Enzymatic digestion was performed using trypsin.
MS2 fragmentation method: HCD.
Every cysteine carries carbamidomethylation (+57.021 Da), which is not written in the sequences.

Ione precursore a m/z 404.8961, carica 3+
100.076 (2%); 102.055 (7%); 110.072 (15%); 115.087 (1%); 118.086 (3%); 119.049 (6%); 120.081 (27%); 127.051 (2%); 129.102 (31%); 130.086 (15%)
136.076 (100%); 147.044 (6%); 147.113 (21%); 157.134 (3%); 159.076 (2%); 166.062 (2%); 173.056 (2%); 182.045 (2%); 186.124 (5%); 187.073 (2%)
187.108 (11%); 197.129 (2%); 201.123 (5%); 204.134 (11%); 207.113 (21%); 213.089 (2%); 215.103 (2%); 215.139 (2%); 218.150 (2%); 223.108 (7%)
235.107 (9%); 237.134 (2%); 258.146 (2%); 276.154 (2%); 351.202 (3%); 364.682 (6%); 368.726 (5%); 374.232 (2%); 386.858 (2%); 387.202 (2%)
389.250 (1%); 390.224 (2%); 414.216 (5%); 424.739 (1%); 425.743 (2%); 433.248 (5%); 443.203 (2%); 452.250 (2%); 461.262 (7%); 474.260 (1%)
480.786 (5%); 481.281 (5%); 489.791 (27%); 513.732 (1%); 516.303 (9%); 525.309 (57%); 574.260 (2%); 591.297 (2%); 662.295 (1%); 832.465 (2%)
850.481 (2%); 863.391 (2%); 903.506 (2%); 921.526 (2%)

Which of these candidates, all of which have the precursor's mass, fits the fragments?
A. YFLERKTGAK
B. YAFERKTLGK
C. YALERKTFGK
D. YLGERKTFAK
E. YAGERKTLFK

C, sequence YALERKTFGK.

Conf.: 0.99
Assignments:
mz,ion
147.11,y1
204.13,y2
351.20,y3
452.25,y4
368.73,y6^2
433.25,y7^2
489.79,y8^2
525.31,y9^2
235.11,b2
129.10,y1-H2O
130.09,y1-NH3
186.12,y2-H2O
187.11,y2-NH3
424.74,y7-NH3^2
480.79,y8-H2O^2
481.28,y8-NH3^2
516.30,y9-H2O^2
207.11,a2
102.06,imm E
120.08,imm F
136.08,imm Y